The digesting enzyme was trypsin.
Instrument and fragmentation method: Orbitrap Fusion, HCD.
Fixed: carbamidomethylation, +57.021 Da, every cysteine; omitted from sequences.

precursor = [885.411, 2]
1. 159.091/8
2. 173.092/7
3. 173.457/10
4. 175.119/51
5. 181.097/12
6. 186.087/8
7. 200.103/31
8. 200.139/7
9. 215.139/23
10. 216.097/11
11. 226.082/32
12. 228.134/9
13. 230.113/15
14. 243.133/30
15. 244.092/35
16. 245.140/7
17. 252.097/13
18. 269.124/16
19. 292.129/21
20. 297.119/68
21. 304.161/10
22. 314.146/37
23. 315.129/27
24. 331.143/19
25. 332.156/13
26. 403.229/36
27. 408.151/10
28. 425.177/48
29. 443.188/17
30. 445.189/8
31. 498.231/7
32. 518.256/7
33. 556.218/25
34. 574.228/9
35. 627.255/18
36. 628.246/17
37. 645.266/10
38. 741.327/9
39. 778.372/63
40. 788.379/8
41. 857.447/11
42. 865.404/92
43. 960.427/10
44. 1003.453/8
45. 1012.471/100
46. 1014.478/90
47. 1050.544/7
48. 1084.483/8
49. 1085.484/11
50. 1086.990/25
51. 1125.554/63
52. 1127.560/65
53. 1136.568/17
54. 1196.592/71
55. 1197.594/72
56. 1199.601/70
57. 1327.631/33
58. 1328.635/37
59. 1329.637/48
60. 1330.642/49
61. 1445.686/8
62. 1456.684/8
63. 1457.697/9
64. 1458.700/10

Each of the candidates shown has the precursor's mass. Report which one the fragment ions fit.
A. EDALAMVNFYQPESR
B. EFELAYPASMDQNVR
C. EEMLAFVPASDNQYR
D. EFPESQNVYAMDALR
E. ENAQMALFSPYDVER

E, sequence ENAQMALFSPYDVER. The counts of b and y ions that match are 1 for A, 1 for B, 2 for C, 1 for D and 15 for E.

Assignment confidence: confident
Assignments:
175.119 y1
304.161 y2
403.229 y3
518.256 y4
778.372 y6
865.404 y7
1012.471 y8
1125.554 y9
1196.592 y10
1327.631 y11
244.092 b2
315.129 b3
443.188 b4
574.228 b5
645.266 b6
498.231 y8-NH3²⁺
226.082 b2-H2O
297.119 b3-H2O
425.177 b4-H2O
556.218 b5-H2O
627.255 b6-H2O
741.327 b7-NH3
216.097 a2
186.087 int. NA
200.103 int. AQ
314.146 int. NAQ
331.143 int. AQM
445.189 int. NAQM
1197.594 y10 M+1
1328.635 y11 M+1
1329.637 y11 M+2
1330.642 y11 M+3